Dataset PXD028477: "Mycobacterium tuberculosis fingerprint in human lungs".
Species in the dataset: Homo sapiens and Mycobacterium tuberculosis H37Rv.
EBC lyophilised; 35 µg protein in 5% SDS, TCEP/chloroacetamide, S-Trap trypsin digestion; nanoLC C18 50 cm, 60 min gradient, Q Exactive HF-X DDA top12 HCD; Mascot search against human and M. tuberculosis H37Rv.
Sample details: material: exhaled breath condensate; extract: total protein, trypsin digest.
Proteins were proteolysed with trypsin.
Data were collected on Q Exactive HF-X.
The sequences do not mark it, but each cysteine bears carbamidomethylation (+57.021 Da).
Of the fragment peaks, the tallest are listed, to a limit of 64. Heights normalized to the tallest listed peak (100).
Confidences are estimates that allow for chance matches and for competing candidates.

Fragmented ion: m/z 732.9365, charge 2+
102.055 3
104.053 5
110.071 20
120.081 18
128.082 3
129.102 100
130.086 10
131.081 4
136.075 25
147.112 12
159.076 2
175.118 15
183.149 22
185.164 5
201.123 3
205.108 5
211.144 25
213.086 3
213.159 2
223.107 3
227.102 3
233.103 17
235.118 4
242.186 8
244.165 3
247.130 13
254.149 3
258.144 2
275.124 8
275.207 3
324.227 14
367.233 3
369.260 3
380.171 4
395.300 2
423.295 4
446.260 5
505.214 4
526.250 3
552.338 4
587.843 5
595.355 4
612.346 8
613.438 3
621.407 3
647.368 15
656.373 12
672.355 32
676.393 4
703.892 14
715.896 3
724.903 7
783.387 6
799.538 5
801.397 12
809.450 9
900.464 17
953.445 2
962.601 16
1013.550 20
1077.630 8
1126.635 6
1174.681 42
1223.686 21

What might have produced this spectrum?
1. IKPLLVEPEGLEK - very high

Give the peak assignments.
102.055 = immonium E | 129.102 = y1-H2O | 130.086 = y1-NH3 | 147.112 = y1 | 242.186 = b2 | 258.144 = y2-H2O | 324.227 = b6-NH3++ | 423.295 = int(PLLV) | 446.260 = y4 | 526.250 = int(PEGLE) | 552.338 = int(PLLVE) | 612.346 = y11++ | 672.355 = y6 | 676.393 = y12++ | 783.387 = y7-H2O | 801.397 = y7 | 900.464 = y8 | 1013.550 = y9 | 1126.635 = y10 | 1223.686 = y11

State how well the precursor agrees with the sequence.
Theoretical m/z 732.9372; mass error -1.0 ppm.